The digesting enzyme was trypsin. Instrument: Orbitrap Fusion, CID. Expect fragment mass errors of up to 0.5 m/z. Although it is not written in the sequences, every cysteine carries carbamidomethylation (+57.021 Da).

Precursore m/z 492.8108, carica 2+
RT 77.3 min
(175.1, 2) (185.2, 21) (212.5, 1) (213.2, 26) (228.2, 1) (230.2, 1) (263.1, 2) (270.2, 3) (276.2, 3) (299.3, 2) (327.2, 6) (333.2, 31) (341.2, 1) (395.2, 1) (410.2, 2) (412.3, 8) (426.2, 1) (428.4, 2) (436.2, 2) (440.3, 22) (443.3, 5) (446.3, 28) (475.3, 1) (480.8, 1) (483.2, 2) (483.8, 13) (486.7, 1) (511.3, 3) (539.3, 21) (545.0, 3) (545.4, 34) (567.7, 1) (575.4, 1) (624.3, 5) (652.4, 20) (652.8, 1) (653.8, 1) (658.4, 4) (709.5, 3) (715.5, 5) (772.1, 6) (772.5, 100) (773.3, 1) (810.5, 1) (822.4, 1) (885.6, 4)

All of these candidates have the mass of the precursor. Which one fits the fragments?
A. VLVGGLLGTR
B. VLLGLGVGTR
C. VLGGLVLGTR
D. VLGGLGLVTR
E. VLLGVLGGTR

C, sequence VLGGLVLGTR.

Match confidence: 99%
Matched peaks: 175.1: y1, 185.2: a2, 213.2: b2, 270.2: b3, 276.2: y2, 327.2: b4, 333.2: y3, 412.3: a5, 440.3: b5, 443.3: y9++, 446.3: y4, 483.8: parent-H2O++, 511.3: a6, 539.3: b6, 545.4: y5, 652.4: b7, 658.4: y6, 709.5: b8, 715.5: y7, 772.5: y8, 810.5: b9, 885.6: y9